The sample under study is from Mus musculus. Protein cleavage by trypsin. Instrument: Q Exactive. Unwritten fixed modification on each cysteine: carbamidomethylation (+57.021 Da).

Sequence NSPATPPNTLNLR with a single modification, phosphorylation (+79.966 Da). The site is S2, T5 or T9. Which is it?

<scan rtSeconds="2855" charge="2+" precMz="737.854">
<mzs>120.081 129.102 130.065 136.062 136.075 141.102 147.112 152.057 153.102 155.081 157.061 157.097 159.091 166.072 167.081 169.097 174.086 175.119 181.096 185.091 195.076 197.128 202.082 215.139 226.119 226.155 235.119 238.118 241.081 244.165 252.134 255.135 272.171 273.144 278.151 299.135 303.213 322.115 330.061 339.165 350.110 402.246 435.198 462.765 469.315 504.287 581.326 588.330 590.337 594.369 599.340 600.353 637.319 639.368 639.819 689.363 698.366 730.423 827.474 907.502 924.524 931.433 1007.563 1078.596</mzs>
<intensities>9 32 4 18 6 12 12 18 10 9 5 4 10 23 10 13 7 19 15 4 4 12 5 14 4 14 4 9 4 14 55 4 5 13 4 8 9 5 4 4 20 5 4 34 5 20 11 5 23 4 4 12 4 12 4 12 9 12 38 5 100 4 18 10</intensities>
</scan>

The modification lies on T5, hence NSPAT[+79.9663]PPNTLNLR. b2 at 202.082, b3 at 299.135 and y11++ at 637.319 can be matched with the modification on T5, but not with it on S2. The signal assigned to y8++ at 462.765, y7 at 827.474 and y8 at 924.524 is compatible with T5 and not with T9.

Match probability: 99%
Marked peaks: 175.119 -> y1, 402.246 -> y3, 730.423 -> y6, 827.474 -> y7, 924.524 -> y8, 462.765 -> y8++, 637.319 -> y11++, 202.082 -> b2, 299.135 -> b3, 907.502 -> y8-NH3, 1007.563 -> y9-H3PO4, 504.287 -> y9-H3PO4++, 1078.596 -> y10-H3PO4, 588.330 -> y11-H3PO4++, 174.086 -> a2, 350.110 -> internal PAT[+79.9663]